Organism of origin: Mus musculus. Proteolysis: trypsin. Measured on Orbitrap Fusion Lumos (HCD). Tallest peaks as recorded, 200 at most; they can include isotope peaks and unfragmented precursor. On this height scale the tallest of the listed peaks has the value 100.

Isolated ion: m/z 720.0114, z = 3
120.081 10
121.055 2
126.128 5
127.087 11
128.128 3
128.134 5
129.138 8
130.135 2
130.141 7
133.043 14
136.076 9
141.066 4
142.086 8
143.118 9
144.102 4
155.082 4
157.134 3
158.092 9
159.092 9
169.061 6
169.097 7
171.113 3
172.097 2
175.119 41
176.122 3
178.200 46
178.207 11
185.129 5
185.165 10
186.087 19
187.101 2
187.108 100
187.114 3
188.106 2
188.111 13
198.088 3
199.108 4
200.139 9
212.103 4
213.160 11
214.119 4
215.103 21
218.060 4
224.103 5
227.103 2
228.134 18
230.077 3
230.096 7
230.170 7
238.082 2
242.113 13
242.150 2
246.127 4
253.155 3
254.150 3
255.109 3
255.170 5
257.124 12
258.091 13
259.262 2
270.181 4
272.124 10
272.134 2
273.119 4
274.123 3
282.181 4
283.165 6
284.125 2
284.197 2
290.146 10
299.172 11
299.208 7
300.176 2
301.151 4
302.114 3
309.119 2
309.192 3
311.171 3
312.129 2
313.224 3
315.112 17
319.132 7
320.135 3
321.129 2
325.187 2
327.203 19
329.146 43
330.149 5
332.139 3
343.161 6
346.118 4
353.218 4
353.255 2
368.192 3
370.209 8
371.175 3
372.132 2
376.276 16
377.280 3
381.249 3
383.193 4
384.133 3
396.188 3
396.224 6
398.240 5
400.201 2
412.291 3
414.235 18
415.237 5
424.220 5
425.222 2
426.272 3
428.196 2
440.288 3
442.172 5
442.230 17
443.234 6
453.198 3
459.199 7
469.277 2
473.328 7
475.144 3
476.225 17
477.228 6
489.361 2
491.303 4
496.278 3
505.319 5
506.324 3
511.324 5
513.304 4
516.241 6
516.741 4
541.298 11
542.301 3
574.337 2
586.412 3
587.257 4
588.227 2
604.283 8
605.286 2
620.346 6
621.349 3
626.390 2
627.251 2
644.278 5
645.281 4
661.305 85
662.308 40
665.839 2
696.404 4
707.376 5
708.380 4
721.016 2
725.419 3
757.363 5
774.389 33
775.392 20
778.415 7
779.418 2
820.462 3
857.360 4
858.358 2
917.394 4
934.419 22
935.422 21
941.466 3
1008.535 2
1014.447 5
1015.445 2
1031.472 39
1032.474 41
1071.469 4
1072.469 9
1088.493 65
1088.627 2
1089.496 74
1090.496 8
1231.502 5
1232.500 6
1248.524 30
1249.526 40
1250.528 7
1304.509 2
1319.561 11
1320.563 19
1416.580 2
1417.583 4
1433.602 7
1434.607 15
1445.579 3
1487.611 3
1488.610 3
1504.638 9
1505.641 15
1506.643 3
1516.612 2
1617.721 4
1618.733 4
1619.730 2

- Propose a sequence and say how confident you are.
  DVGGIVLANAC[Carbamidomethyl]GPC[Carbamidomethyl]IGQWDR (99%)

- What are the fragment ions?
  - reporter ion, 126.128
- int. GP-CO, 127.087
- reporter ion, 128.128
- reporter ion, 128.134
- reporter ion, 129.138
- reporter ion, 130.135
- reporter ion, 130.141
- C(cam) immonium, 133.043
- int. GI-CO, 143.118
- int. GP, 155.082
- int. LA-CO, 157.134
- y1-NH3, 158.092
- W immonium, 159.092
- int. GI, 171.113
- y1, 175.119
- y1+i, 176.122
- int. LA, 185.129
- int. IV-CO, 185.165
- int. AN, 186.087
- a2, 187.108
- a2+i, 188.111
- int. IV, 213.160
- int. VGG, 214.119
- b2, 215.103
- int. C[Carbamidomethyl]G, 218.060
- int. GGI, 228.134
- int. PC[Carbamidomethyl]-CO, 230.096
- int. C[Carbamidomethyl]I-CO, 246.127
- int. ANA, 257.124
- int. PC[Carbamidomethyl], 258.091
- int. GIV, 270.181
- b3, 272.124
- y2-H2O, 272.134
- y2-NH3, 273.119
- int. C[Carbamidomethyl]I, 274.123
- int. VLA, 284.197
- y2, 290.146
- int. LAN, 299.172
- int. LAN+i, 300.176
- a4, 301.151
- int. WD, 302.114
- int. C[Carbamidomethyl]GP, 315.112
- int. VGGI, 327.203
- b4, 329.146
- b4+i, 330.149
- int. NAC[Carbamidomethyl], 346.118
- int. LANA, 370.209
- int. PC[Carbamidomethyl]I, 371.175
- int. VLAN, 398.240
- a5, 414.235
- a5+i, 415.237
- b5-H2O, 424.220
- b5-H2O+i, 425.222
- int. GPC[Carbamidomethyl]I, 428.196
- b5, 442.230
- b5+i, 443.234
- y3-NH3, 459.199
- int. C[Carbamidomethyl]GPC[Carbamidomethyl], 475.144
- y3, 476.225
- y3+i, 477.228
- a6, 513.304
- y8(2+), 516.241
- y8(2+)+i, 516.741
- b6, 541.298
- b6+i, 542.301
- y4-NH3, 587.257
- y4, 604.283
- y4+i, 605.286
- y5-NH3, 644.278
- y5-NH3+i, 645.281
- y5, 661.305
- y5+i, 662.308
- b8, 725.419
- y6-NH3, 757.363
- y6, 774.389
- y6+i, 775.392
- y7-NH3, 917.394
- y7, 934.419
- y7+i, 935.422
- y8-NH3, 1014.447
- y8-NH3+i, 1015.445
- y8, 1031.472
- y8+i, 1032.474
- y9-NH3, 1071.469
- y9, 1088.493
- y9+i, 1089.496
- y9+2i, 1090.496
- y10-NH3, 1231.502
- y10-NH3+i, 1232.500
- y10, 1248.524
- y10+i, 1249.526
- y10+2i, 1250.528
- y11, 1319.561
- y12-NH3, 1416.580
- y12-NH3+i, 1417.583
- y12, 1433.602
- y13-NH3, 1487.611
- y13-NH3+i, 1488.610
- y13, 1504.638
- y13+i, 1505.641
- y13+2i, 1506.643
- y14, 1617.721
- y14+i, 1618.733
- y14+2i, 1619.730